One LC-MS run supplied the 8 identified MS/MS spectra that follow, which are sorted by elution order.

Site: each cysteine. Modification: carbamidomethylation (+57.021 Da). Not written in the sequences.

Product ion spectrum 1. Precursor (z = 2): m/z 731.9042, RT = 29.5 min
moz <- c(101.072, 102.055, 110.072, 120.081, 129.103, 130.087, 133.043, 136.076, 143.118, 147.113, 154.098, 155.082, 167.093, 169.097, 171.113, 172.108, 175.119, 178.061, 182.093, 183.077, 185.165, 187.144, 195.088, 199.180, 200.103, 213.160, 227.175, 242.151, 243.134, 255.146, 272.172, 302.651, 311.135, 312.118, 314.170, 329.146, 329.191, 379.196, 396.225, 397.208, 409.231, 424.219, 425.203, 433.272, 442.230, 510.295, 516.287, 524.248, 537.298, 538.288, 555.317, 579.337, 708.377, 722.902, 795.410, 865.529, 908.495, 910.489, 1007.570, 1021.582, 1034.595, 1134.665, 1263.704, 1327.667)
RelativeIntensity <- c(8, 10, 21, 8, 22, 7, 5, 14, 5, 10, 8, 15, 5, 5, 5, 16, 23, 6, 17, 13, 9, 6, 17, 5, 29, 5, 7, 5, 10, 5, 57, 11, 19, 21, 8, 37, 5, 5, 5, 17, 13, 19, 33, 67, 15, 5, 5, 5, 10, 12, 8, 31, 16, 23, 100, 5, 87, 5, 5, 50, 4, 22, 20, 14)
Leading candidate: QAELLISEGLHPR
Confidence: very high, 99%
Modified residues: none
Elemental formula: C64H107N19O20
Precursor error: -0.1 ppm
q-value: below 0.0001
Species: Echinococcus multilocularis
Observed mass: 1461.794 Da
Residues whose order the peaks leave open: Q1-A2, G9-L10
Interpreted peaks: 795.410 is y7, 908.495 is y8, 272.172 is y2, 1021.582 is y9, 329.146 is b3, 425.203 is b4-NH3, 579.337 is y5, 200.103 is b2, 722.902 is prec-H2O++, 175.119 is y1, 1134.665 is y10, 110.072 is imm(H), 312.118 is b3-NH3, 1263.704 is y11, 311.135 is b3-H2O, 424.219 is b4-H2O, 182.093 is b2-H2O, 172.108 is a2, 708.377 is y6, 442.230 is b4, 183.077 is b2-NH3, 409.231 is y3, 538.288 is b5-NH3, 102.055 is imm(E), 243.134 is internal EL, 314.170 is internal AEL, 555.317 is b5, 101.072 is a1, 227.175 is internal LL, 143.118 is internal GL-CO, 199.180 is internal LL-CO, 171.113 is internal GL, 255.146 is y2-NH3

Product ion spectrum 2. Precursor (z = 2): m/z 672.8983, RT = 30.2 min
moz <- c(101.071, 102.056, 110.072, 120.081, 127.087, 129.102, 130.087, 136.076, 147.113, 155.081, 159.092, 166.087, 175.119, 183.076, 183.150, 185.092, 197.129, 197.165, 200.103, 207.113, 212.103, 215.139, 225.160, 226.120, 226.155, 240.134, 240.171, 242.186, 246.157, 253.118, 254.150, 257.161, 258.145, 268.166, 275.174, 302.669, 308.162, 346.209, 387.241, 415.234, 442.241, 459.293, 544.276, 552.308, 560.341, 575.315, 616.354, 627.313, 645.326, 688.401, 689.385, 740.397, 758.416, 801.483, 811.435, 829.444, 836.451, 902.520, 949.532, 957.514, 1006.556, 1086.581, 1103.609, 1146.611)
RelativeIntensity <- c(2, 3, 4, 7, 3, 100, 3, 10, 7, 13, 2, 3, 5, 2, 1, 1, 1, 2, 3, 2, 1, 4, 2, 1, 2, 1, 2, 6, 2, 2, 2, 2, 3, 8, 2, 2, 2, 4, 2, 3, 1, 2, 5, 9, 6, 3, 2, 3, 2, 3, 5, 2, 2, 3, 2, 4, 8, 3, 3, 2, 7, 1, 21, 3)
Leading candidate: LKPGLFETLAQK
Confidence: very high, 99%
Modified residues: none
Elemental formula: C63H105N15O17
Precursor error: +0.6 ppm
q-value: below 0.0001
Species: Echinococcus multilocularis
Observed mass: 1343.782 Da
Residues whose order the peaks leave open: none
Interpreted peaks: 129.102 is y1-H2O, 1103.609 is y10, 552.308 is y10++, 268.166 is internal PGL, 836.451 is y7, 1006.556 is y9, 147.113 is y1, 120.081 is imm(F), 242.186 is b2, 560.341 is y5, 544.276 is internal PGLFE, 689.385 is y6, 346.209 is y3, 949.532 is y8, 130.087 is y1-NH3, 258.145 is y2-NH3, 415.234 is internal PGLF, 102.056 is imm(E), 645.326 is internal PGLFET, 275.174 is y2, 257.161 is y2-H2O, 459.293 is y4, 225.160 is b2-NH3, 101.071 is imm(Q), 616.354 is y11++, 1086.581 is y10-NH3

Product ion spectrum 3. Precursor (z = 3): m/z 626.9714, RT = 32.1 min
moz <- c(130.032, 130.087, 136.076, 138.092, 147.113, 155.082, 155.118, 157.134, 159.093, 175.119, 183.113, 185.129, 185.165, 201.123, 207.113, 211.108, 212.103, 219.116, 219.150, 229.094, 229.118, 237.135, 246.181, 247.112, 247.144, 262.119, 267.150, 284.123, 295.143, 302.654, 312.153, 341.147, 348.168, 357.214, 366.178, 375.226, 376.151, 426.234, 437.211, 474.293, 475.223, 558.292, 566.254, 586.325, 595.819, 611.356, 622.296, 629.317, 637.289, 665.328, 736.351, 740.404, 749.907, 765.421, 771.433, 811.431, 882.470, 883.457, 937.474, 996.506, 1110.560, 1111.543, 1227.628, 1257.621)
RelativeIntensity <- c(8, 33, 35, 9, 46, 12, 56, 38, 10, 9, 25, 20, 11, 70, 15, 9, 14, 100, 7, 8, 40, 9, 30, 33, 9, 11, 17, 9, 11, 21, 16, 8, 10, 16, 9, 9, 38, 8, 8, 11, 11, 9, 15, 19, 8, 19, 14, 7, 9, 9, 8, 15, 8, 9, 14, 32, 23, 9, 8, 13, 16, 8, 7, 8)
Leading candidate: M(+15.99)VEVFFNNAAEHVEVK
Confidence: very high, 99%
Modified residues: oxidation on M1
Elemental formula: C84H127N21O26S
Precursor error: -3.1 ppm
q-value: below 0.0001
Species: Echinococcus multilocularis
Observed mass: 1877.892 Da
Residues whose order the peaks leave open: M1-V2
Interpreted peaks: 219.116 is a2, 201.123 is internal VE-CO, 147.113 is y1, 229.118 is internal VE, 376.151 is b3, 247.112 is b2, 130.087 is y1-NH3, 811.431 is y7, 246.181 is y2, 183.113 is b2-CH4SO, 882.470 is y8, 611.356 is y5, 267.150 is internal FF-CO, 312.153 is b3-CH4SO, 1110.560 is y10, 357.214 is y3-H2O, 740.404 is y6, 622.296 is b5, 996.506 is y9, 475.223 is b4, 474.293 is y4, 262.119 is internal FN, 295.143 is internal FF, 348.168 is internal EHV-H2O, 211.108 is internal VE-H2O, 237.135 is internal HV, 375.226 is y3, 366.178 is internal EHV, 247.144 is internal VF, 558.292 is b5-CH4SO, 1257.621 is y11, 229.094 is internal NN, 219.150 is internal VF-CO, 629.317 is y11++

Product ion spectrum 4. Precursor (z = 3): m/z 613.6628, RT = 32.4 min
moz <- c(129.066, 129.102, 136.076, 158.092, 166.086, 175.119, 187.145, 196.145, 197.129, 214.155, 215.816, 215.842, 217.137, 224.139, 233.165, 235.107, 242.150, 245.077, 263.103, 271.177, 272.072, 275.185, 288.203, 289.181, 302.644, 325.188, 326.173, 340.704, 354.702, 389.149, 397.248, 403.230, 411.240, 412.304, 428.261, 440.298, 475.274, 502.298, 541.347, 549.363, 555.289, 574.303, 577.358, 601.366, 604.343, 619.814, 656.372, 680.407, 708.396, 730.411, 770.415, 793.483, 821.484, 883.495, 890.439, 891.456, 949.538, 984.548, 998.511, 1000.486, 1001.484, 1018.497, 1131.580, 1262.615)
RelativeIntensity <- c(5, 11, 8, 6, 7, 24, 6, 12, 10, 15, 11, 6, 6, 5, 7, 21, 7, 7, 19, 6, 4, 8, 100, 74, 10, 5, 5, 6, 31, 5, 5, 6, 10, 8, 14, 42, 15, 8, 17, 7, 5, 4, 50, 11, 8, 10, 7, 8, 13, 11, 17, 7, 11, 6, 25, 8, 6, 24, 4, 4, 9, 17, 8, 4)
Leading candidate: RAVLHMLQCEVVDLR
Confidence: very high, 99%
Modified residues: only the fixed ones
Elemental formula: C78H135N25O22S2
Precursor error: +0.6 ppm
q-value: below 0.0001
Species: Echinococcus multilocularis
Observed mass: 1837.967 Da
Residues whose order the peaks leave open: R1-L4
Interpreted peaks: 288.203 is y2, 289.181 is b5++, 577.358 is b5, 440.298 is b4, 354.702 is b6++, 890.439 is y7, 175.119 is y1, 1018.497 is y8, 214.155 is internal LQ-CO, 475.274 is b8++, 708.396 is b6, 601.366 is y5, 821.484 is b7, 730.411 is y6, 619.814 is b10++, 411.240 is b7++, 412.304 is a4, 1131.580 is y9, 502.298 is y4, 549.363 is a5, 793.483 is a7, 242.150 is internal LQ, 271.177 is y2-NH3, 403.230 is y3, 158.092 is y1-NH3, 949.538 is b8, 555.289 is b9++, 389.149 is internal CEV, 1262.615 is y10, 1000.486 is y8-H2O

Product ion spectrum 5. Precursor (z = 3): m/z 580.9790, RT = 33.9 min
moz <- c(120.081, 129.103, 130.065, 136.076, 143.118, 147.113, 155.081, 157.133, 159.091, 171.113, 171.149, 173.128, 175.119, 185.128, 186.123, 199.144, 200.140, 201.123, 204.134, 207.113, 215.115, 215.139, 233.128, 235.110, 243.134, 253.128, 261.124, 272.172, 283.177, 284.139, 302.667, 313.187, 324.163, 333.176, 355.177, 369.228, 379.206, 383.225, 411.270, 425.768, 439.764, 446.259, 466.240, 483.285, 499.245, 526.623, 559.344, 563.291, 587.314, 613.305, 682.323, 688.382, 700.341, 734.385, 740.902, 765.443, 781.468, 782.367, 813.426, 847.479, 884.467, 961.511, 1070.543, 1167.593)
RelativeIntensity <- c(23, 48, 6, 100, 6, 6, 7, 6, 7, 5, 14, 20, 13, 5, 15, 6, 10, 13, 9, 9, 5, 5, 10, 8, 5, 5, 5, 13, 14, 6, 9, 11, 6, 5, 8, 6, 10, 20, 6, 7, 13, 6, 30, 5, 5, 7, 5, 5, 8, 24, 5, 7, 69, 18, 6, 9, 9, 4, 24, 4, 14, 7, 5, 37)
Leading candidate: YPGKKPWALSFSFGR
Confidence: very high, 99%
Modified residues: none
Elemental formula: C85H121N21O19
Precursor error: +0.2 ppm
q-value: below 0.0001
Observed mass: 1739.915 Da
Residues whose order the peaks leave open: G3-K5, F13-G14
Interpreted peaks: 136.076 is imm(Y), 700.341 is y6, 1167.593 is y10, 466.240 is y4, 813.426 is y7, 613.305 is y5, 120.081 is imm(F), 173.128 is internal LS-CO, 186.123 is internal GK, 283.177 is internal PGK, 884.467 is y8, 201.123 is internal LS, 175.119 is y1, 233.128 is a2, 379.206 is y3, 207.113 is internal SF-CO, 355.177 is internal PWA, 235.110 is internal SF, 526.623 is y14+++, 159.091 is imm(W), 155.081 is internal PG, 157.133 is internal AL-CO, 411.270 is internal PGKK, 740.902 is y13++, 284.139 is internal PW, 261.124 is b2, 215.115 is y2-NH3, 682.323 is y6-H2O, 185.128 is internal AL, 1070.543 is y9

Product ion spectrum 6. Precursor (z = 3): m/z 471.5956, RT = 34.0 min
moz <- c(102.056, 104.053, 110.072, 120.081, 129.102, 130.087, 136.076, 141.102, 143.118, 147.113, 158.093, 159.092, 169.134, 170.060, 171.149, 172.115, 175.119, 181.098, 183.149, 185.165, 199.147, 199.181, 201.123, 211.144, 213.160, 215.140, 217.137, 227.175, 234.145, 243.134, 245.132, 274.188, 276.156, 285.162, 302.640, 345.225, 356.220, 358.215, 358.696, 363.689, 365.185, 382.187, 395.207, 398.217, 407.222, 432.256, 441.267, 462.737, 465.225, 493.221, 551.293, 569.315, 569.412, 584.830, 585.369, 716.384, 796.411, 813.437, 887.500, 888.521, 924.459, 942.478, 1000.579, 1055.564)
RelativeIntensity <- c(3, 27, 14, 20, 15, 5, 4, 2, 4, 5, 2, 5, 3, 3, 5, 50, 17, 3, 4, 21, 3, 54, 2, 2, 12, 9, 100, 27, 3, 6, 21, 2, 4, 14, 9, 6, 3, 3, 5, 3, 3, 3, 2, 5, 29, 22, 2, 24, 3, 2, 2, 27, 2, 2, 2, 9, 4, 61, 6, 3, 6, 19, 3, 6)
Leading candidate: MILIEPFHSAVR
Confidence: very high, 99%
Modified residues: none
Elemental formula: C65H105N17O16S
Precursor error: +0.3 ppm
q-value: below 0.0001
Species: Echinococcus multilocularis
Observed mass: 1411.765 Da
Residues whose order the peaks leave open: M1-I2
Interpreted peaks: 217.137 is a2, 813.437 is y7, 199.181 is internal IL-CO, 407.222 is y7++, 569.315 is y5, 227.175 is internal IL, 104.053 is imm(M), 462.737 is y8-H2O++, 432.256 is y4, 245.132 is b2, 120.081 is imm(F), 942.478 is y8, 175.119 is y1, 110.072 is imm(H), 285.162 is y5++, 716.384 is y6, 215.140 is internal IE-CO, 243.134 is internal IE, 345.225 is y3, 1055.564 is y9, 398.217 is y7-H2O++, 358.696 is y6++, 276.156 is y5-H2O++, 796.411 is y7-NH3, 356.220 is internal LIE, 102.056 is imm(E), 382.187 is internal PFH, 358.215 is b3, 158.093 is y1-NH3, 274.188 is y2, 584.830 is y10++, 395.207 is internal HSAV

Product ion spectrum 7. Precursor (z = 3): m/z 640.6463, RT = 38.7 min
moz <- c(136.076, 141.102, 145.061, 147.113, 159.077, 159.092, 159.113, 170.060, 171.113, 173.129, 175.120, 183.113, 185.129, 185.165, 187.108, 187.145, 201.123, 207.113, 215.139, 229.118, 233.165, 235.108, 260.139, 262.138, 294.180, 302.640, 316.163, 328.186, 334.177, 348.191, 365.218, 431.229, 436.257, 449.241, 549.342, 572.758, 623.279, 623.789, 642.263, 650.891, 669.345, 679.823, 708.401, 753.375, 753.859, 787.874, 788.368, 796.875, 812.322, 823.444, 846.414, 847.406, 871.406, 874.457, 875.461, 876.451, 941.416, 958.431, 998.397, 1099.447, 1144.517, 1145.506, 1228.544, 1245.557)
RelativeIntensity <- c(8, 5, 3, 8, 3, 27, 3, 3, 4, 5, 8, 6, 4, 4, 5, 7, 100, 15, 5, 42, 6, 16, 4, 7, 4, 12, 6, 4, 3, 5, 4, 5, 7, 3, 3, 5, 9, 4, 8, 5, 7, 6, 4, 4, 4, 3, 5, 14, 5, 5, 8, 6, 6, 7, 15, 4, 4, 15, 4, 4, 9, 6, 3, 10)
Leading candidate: DLVSFLTWSSDRNHDK
Confidence: very high, 99%
Modified residues: none
Elemental formula: C84H126N24O28
Precursor error: -0.1 ppm
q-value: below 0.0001
Species: Echinococcus multilocularis
Observed mass: 1918.917 Da
Residues whose order the peaks leave open: D1-L2, S4-F5, S10-D11, R12-H14
Interpreted peaks: 201.123 is a2, 229.118 is b2, 159.092 is imm(W), 235.108 is internal SF, 207.113 is internal SF-CO, 958.431 is y8, 796.875 is y13++, 1245.557 is y10, 623.279 is y10++, 1144.517 is y9, 147.113 is y1, 846.414 is y14++, 187.145 is internal LT-CO, 669.345 is y5, 262.138 is y2, 871.406 is y7, 679.823 is y11++, 316.163 is internal VSF-H2O, 187.108 is internal VS, 572.758 is y9++, 788.368 is y13-NH3++, 348.191 is internal SFL, 215.139 is internal LT, 328.186 is b3, 941.416 is y8-NH3, 449.241 is internal SFLT, 787.874 is y13-H2O++, 334.177 is internal VSF, 159.113 is internal VS-CO, 1228.544 is y10-NH3

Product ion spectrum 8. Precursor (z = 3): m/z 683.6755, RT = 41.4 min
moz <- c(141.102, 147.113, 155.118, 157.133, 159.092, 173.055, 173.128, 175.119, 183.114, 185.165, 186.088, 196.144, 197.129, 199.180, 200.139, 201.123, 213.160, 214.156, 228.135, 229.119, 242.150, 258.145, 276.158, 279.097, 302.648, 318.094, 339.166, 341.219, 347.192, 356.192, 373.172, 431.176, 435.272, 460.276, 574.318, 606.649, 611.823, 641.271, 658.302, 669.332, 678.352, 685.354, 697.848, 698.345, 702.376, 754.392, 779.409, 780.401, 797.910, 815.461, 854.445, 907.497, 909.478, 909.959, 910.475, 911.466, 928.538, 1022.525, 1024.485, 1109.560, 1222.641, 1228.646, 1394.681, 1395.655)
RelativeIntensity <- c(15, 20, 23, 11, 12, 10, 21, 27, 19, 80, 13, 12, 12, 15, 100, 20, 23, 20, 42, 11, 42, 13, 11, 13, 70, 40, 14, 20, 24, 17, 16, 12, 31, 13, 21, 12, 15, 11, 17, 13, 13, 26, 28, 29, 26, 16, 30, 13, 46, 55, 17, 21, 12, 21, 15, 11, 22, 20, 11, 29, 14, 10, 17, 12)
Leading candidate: NISDDLYDGQILQNLAEK
Confidence: very high, 99%
Modified residues: none
Elemental formula: C88H141N23O33
Precursor error: -0.8 ppm
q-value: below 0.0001
Species: Echinococcus multilocularis
Observed mass: 2048.005 Da
Residues whose order the peaks leave open: N1-I2, S3-L6, D8-Q10
Interpreted peaks: 200.139 is a2, 815.461 is y7, 228.135 is b2, 318.094 is internal SDD, 685.354 is y6-NH3, 702.376 is y6, 347.192 is y3, 928.538 is y8, 574.318 is y5, 147.113 is y1, 658.302 is b6, 356.192 is internal LQN, 258.145 is y2-H2O, 460.276 is y4, 431.176 is internal ISDD, 276.158 is y2, 641.271 is b6-NH3, 1228.646 is y11
Further peaks fit a co-eluting peptide: VIQLSLGDLSDKTQDIFR, 3+, precursor 683.37. Ions: 175.119 is y1, 213.160 is b2, 341.219 is b3, 435.272 is y3, 678.352 is y5, 907.497 is y7, 1022.525 is y8, 1109.560 is y9, 1222.641 is y10, 1394.681 is y12

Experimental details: The sample derives from Echinococcus multilocularis. Vesicle tissue lysed in 8 M urea, reduced, alkylated, short SDS-PAGE, lane cut into five slices, in-gel trypsin digestion; nanoLC C18 40-min gradient on Q Exactive, data-dependent top-10 label-free acquisition. The sample: material: metacestode vesicle tissue; method: nanoLC C18, Q Exactive, data-dependent label-free. The peptides result from digestion with trypsin. The peptide ions were fragmented by HCD.